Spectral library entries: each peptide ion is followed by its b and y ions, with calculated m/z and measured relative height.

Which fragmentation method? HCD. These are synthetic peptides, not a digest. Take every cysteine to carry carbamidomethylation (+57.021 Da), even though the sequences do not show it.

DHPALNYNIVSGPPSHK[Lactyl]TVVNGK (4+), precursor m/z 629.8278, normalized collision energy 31
127.050 2 b2++
147.113 31 y1
204.134 19 y2
211.095 4 b4++
253.093 36 b2
318.177 26 y3
324.659 7 b6++
350.146 1 b3
406.190 4 b7++
421.183 13 b4
431.570 3 y12+++
463.212 9 b8++
516.314 5 y5
519.754 19 b9++
534.267 21 b5
569.313 1 y16+++
569.814 5 y10++
612.804 4 b11++
617.362 10 y6
618.341 53 y11++
641.315 1 b12++
646.852 35 y12++
648.310 49 b6
689.841 1 b13++
690.367 100 y13++
739.902 62 y14++
755.406 3 y21+++
796.444 10 y15++
811.373 31 b7
925.416 54 b8
954.537 2 y8
1038.500 30 b9
1041.569 1 y9
1138.621 3 y10
1292.696 4 y12

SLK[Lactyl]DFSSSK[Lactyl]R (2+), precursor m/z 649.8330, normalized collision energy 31
175.119 45 y1
201.123 46 b2
392.203 1 y6++
401.239 33 b3
449.717 1 y7++
462.267 11 y3
516.266 12 b4
549.299 34 y4
549.775 16 y8++
606.317 7 y9++
636.331 49 y5
750.367 1 b6
783.400 55 y6
837.399 1 b7
898.427 100 y7
924.431 1 b8
1098.543 38 y8
1124.547 1 b9

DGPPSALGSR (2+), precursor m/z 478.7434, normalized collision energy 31
173.056 5 b2
175.119 34 y1
252.150 1 y5++
262.151 3 y2
270.108 18 b3
319.172 14 y3
344.193 15 y7++
367.161 1 b4
392.719 100 y8++
421.230 2 y9++
432.257 13 y4
454.193 1 b5
503.294 8 y5
525.230 1 b6
590.326 24 y6
638.314 1 b7
687.378 94 y7
695.336 1 b8
784.431 4 y8

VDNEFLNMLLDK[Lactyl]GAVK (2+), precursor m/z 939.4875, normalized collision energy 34
147.113 100 y1
215.103 33 b2
317.218 23 y3
329.146 28 b3
374.240 37 y4
574.356 37 y5
689.383 49 y6
802.467 54 y7
1160.634 30 y10

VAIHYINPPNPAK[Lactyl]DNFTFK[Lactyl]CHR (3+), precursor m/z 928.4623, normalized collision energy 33
171.113 9 b2
175.119 35 y1
312.178 20 y2
406.227 7 b7++
421.256 40 b4
454.753 7 b8++
560.301 8 b10++
584.319 61 b5
608.827 4 b11++
697.403 37 b6
811.446 100 b7
908.499 8 b8
938.444 4 y14++
1119.595 31 b10
1287.684 7 b12

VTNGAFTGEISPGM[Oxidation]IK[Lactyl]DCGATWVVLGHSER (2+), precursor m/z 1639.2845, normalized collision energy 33
175.119 31 y1
391.194 64 y3
528.253 42 y4
585.274 100 y5
698.358 82 y6
797.426 81 y7
877.405 36 b9
896.495 65 y8
1082.574 59 y9
1183.622 31 y10

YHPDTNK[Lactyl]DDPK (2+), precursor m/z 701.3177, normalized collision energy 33
147.113 6 y1
244.166 50 y2
301.130 100 b2
398.182 1 b3
513.209 1 b4
551.257 3 y9++
619.786 3 y10++
674.336 2 y5
788.378 2 y6
889.426 7 y7
1004.453 3 y8
1043.443 1 b8
1101.506 69 y9
1158.470 12 b9

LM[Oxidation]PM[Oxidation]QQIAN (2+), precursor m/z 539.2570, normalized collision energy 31
133.061 100 y1
204.098 42 y2
261.127 15 b2
317.182 3 y3
358.180 3 b3
505.215 11 b4
633.273 10 b5
761.332 36 b6
817.387 3 y7
874.416 9 b7
945.453 7 b8

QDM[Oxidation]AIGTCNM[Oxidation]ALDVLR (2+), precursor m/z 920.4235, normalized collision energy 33
175.119 100 y1
244.093 6 b2
288.203 59 y2
387.271 61 y3
391.128 16 b3
462.165 6 b4
575.249 5 b5

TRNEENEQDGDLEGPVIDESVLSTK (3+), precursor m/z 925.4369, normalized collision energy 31
147.113 30 y1
248.160 14 y2
335.193 31 y3
448.277 46 y4
501.218 42 b8++
547.345 8 y5
558.731 12 b9++
594.330 51 y11++
630.284 28 b5
634.377 4 y6
644.755 29 b11++
701.297 3 b12++
743.904 7 y14++
744.327 27 b6
763.420 15 y7
801.417 3 y15++
829.928 1 y16++
873.370 33 b7
878.447 100 y8
887.441 17 y17++
892.390 2 b16++
991.531 72 y9
1001.428 43 b8
1015.992 6 y19++
1090.599 27 y10
1116.455 45 b9
1173.477 5 b10
1187.652 52 y11
1202.056 4 y22++
1244.673 63 y12
1288.504 56 b11
1314.599 5 b24++
1373.716 22 y13
1401.588 3 b12
1530.630 31 b13
1587.652 23 b14
1601.827 2 y15
1658.848 1 y16

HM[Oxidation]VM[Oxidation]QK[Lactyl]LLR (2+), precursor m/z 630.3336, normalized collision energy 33
175.119 73 y1
285.102 87 b2
288.203 19 y2
384.170 9 b3
401.287 20 y3
601.403 16 y4
729.462 31 y5
859.380 7 b6
876.497 45 y6
972.464 6 b7
975.566 100 y7
1122.601 21 y8

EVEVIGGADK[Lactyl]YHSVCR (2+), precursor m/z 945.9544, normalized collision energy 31
175.119 23 y1
229.118 48 b2
358.161 100 b3
457.229 47 b4
570.313 8 b5
627.335 1 b6
661.301 7 y11++
755.393 2 b8
870.420 2 b9
881.433 4 y15++
1207.552 3 y9
1264.574 3 y10
1321.595 27 y11
1370.659 10 b12
1556.759 2 b14

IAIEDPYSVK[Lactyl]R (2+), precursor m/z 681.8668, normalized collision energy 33
175.119 10 y1
185.128 31 b2
298.213 5 b3
362.703 1 y5++
375.235 3 y2
411.229 9 y6++
427.255 2 b4
468.743 1 y7++
474.303 3 y3
542.282 1 b5
561.336 10 y4
724.399 6 y5
821.452 100 y6
889.430 2 b8
936.479 26 y7
1065.521 32 y8
1178.605 12 y9
1249.642 9 y10

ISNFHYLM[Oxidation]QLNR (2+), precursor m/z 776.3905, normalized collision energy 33
175.119 88 y1
201.123 11 b2
289.162 18 y2
315.166 24 b3
402.246 13 y3
530.305 16 y4
545.777 40 y8++
599.294 42 b5
619.311 12 y9++
676.332 14 y10++
677.340 30 y5
719.848 25 y11++
762.357 34 b6
790.424 51 y6
953.487 100 y7
1090.546 35 y8